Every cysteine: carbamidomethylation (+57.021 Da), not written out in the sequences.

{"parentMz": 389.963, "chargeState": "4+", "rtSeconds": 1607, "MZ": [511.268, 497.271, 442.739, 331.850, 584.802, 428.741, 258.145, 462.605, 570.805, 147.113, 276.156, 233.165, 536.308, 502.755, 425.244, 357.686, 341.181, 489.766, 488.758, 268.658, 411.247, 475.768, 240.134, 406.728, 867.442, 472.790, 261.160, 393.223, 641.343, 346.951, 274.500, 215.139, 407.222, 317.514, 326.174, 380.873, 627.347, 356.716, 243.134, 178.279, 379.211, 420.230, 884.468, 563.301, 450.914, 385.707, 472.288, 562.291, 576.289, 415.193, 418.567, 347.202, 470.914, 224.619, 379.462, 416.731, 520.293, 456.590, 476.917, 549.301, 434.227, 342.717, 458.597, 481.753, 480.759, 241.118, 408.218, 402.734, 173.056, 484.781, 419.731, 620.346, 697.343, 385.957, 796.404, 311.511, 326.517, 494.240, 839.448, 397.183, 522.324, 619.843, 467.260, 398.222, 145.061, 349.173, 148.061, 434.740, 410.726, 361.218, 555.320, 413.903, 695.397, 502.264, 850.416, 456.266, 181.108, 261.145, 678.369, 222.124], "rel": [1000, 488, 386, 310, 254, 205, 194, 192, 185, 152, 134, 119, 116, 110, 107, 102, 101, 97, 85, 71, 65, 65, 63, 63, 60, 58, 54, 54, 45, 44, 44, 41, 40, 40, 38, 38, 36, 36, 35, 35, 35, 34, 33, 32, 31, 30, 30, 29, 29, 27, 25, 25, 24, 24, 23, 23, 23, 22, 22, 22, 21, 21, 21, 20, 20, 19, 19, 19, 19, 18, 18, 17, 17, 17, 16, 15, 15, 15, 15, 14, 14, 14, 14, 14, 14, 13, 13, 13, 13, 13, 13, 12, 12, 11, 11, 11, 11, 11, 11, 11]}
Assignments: y1 +K (147.113); y2 +E (276.156); y4 +FL (536.308); y4^2+ (268.658); y11^4+ (346.951); b1 +(+43.01)-E (173.056); b5^2+ (357.686); b6^2+ +V (407.222); b7 +A (884.468); b7^2+ (442.739); b8^2+ +H (511.268); b8^3+ (341.181); b9^2+ +F (584.802); b10^2+ +L (641.343); b11^3+ +E (470.914); y2-H2O (258.145); y10-NH3^2+ (620.346); b5-NH3 (697.343); b5-NH3^2+ (349.173); b6-NH3 (796.404); b7-NH3 (867.442); b7-NH3^2+ (434.227); b8-H2O^2+ (502.264); b8-NH3^2+ (502.755); b9-NH3^2+ (576.289); a1 (145.061); precursor-NH3^4+ (385.707); internal LE-CO (215.139); internal FL-CO (233.165); internal LE (243.134); internal FL (261.160); internal HFL (398.222); y11^4+ isotope (347.202); precursor-NH3^4+ isotope (385.957)
Best match: (+43.01)-EQRTRVAHFLEK (80%)
Precursor neutral mass: 1555.823 Da

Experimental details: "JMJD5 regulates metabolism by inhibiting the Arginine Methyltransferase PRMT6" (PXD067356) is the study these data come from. Organisms in this study: Homo sapiens and Mus musculus. The sample: genotype: JMJD5 wild type. Protein digestion was performed with trypsin. Measured on Orbitrap Fusion Lumos (HCD).